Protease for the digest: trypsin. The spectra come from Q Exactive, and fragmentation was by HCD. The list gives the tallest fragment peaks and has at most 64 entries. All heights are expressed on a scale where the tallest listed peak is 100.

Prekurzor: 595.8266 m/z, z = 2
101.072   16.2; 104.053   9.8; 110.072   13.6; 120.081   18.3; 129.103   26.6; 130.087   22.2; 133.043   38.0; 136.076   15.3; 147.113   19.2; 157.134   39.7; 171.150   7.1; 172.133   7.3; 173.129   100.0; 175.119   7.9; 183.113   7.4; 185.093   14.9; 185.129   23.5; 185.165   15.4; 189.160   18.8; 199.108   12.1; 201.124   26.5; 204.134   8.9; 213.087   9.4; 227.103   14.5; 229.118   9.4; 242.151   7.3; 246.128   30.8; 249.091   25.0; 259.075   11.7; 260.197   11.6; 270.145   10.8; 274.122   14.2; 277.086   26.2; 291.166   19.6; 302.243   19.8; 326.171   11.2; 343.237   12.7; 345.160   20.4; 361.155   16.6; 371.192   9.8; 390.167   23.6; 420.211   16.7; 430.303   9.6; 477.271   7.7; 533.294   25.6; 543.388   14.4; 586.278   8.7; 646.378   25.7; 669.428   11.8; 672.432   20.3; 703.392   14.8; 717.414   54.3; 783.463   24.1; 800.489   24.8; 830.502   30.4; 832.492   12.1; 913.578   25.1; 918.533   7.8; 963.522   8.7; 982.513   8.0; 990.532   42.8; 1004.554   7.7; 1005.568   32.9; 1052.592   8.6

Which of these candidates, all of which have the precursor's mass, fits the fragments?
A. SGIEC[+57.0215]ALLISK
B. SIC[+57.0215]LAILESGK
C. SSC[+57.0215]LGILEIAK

B, SIC[+57.0215]LAILESGK.

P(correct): 99%
Fragment annotation:
- 147.113: y1 +K
- 204.134: y2 +G
- 291.166: y3 +S
- 420.211: y4 +E
- 533.294: y5 +L
- 646.378: y6 +I
- 717.414: y7 +A
- 830.502: y8 +L
- 990.532: y9 +C[+57.0215]
- 201.124: b2 +SI
- 361.155: b3 +C[+57.0215]
- 129.103: y1-H2O
- 130.087: y1-NH3
- 183.113: b2-H2O
- 173.129: a2
- 345.160: internal C[+57.0215]LA
- 133.043: Imm-C(cam)